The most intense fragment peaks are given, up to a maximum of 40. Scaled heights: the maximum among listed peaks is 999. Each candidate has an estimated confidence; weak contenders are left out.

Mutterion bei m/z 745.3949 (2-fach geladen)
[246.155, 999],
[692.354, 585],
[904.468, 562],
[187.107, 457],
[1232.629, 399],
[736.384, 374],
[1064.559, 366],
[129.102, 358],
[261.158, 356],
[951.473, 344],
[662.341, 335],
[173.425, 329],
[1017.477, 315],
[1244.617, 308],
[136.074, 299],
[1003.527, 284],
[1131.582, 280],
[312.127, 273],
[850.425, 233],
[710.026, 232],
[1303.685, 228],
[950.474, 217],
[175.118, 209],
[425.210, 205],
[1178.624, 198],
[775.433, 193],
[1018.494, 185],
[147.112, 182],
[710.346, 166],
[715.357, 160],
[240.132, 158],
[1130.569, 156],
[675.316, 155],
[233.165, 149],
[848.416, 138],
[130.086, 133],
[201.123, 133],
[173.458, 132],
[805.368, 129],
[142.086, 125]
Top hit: K[+58.0055]ATQVELSLTDAR [medium, 75%] / none of these [very low, 25%]
Neutral mass: 1488.775 Da
Assignments:
* 246.155 = y2
* 904.468 = y8
* 1232.629 = y11
* 736.384 = parent-H2O++
* 662.341 = y6
* 1244.617 = b11
* 1003.527 = y9
* 1131.582 = y10
* 1303.685 = y12
* 175.118 = y1
* 775.433 = y7
* 715.357 = b6
* 240.132 = b2-H2O
* 201.123 = int. LS

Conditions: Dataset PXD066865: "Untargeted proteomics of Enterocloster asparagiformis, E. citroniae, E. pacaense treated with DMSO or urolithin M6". Conditions of this sample: material: cell lysate; treatment: vehicle (DMSO); time: 4 h. Digest: trypsin. What were the spectra measured on? Orbitrap Fusion.